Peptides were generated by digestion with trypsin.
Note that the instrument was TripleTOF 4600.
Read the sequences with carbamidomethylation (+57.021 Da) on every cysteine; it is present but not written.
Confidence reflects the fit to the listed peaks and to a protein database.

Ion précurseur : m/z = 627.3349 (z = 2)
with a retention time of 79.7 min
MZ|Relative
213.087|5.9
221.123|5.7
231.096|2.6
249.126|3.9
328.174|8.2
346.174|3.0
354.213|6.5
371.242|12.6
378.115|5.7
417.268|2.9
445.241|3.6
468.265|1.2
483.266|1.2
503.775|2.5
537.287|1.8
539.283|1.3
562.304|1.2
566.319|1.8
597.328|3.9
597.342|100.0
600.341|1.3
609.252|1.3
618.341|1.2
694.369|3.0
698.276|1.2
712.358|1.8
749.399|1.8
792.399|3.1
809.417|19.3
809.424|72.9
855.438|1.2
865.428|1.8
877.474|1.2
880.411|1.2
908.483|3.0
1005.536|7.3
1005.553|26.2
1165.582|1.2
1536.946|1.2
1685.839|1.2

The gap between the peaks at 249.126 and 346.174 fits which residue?
The spacing comes out at 97.048. That corresponds to proline (P), residue mass 97.053.

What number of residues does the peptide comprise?
11 residues.

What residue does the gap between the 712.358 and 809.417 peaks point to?
The separation is 97.059, consistent with proline (P) at residue mass 97.053.

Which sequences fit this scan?
FTPVPDPEPVR
Probability: 0.99

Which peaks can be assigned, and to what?
y_3 371.24
y_5 597.34
y_6 712.36
y_7 809.42
y_8 908.48
y_9 1005.54
b_2 249.13
b_3 346.17
b_4 445.24
y_3-17 354.21
y_7-17 792.40
PD internal 213.09